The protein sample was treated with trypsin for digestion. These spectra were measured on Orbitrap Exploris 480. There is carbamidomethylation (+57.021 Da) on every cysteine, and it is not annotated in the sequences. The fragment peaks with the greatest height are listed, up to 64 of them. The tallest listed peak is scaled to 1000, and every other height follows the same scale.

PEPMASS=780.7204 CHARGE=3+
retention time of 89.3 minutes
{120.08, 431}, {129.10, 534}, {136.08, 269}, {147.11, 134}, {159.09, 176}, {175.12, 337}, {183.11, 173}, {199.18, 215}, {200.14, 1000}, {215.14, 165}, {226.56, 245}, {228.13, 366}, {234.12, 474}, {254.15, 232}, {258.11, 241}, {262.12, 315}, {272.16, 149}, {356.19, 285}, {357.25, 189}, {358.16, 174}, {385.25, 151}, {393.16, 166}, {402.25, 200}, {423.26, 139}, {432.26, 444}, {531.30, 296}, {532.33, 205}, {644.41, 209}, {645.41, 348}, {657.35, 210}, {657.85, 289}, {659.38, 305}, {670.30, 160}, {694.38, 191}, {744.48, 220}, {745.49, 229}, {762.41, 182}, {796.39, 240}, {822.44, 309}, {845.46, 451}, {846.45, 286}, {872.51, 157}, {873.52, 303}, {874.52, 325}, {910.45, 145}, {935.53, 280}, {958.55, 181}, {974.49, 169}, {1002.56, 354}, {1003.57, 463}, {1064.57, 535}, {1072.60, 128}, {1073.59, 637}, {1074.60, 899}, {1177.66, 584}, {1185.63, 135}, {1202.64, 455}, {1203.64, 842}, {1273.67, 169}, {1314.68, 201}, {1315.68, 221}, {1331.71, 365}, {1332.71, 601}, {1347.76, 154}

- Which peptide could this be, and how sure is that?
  {"NFMKEVFGNAEDIWKEGGIR": "almost certain"}

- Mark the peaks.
  175.12: y1
402.25: y4
659.38: y6
845.46: y7
958.55: y8
1273.67: y11
796.39: y14^2
910.45: y16^2
974.49: y17^2
262.12: b2
393.16: b3
234.12: a2
228.13: int(GGI)
120.08: imm F
159.09: imm W
Further peaks fit a co-eluting peptide: LTGIIEIQFGTTIR [z=2] - b2 215.14, b3 272.16, b4 385.25, y7 822.44, y8 935.53, y9 1064.57, b10 1072.60, y10 1177.66, y12 1347.76